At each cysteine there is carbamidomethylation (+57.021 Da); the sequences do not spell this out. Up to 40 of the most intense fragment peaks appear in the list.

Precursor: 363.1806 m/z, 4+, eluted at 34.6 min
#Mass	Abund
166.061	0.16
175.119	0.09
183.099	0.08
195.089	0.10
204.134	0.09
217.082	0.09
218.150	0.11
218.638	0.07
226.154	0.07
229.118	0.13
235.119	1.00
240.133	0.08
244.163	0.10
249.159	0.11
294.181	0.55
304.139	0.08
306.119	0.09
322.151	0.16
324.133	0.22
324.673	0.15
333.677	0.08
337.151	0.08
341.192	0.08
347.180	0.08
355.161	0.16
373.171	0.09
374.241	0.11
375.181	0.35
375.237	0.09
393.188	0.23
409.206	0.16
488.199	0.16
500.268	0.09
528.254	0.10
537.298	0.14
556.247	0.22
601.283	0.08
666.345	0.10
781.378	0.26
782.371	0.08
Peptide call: PHSAYLDEKDFK (very high, 99%)
PTMs: none
Calculated monoisotopic mass: 1448.6936 Da
Matched intensity: 66%
Backbone bonds with an ion: 9 of 11
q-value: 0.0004
Taxon: Cupriavidus metallidurans
Measured neutral mass: 1448.693 Da
Peptide ends: one end was not made by the enzyme
Stretches of unproven order: P1-H2, F11-K12
Ions assigned: {"294.181": "y2", "409.206": "y3", "537.298": "y4", "666.345": "y5", "333.677": "y5^2+", "781.378": "y6", "235.119": "b2", "322.151": "b3", "393.188": "b4", "556.247": "b5", "324.673": "y5-18^2+", "304.139": "b3-18", "375.181": "b4-18", "528.254": "a5", "229.118": "int. LD", "355.161": "int. DEK-18", "373.171": "int. DEK", "488.199": "int. DEKD"}

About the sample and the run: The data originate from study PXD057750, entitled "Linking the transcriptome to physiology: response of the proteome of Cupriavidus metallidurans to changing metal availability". This sample is of Cupriavidus metallidurans CH34 origin. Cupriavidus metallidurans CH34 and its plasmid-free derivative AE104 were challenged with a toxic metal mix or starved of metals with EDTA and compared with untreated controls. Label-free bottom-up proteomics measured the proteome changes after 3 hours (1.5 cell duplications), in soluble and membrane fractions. The sample: medium: Tris-buffered mineral salt medium with sodium gluconate. Protease: trypsin. Note that the data were acquired on Orbitrap Exploris 480 with HCD fragmentation.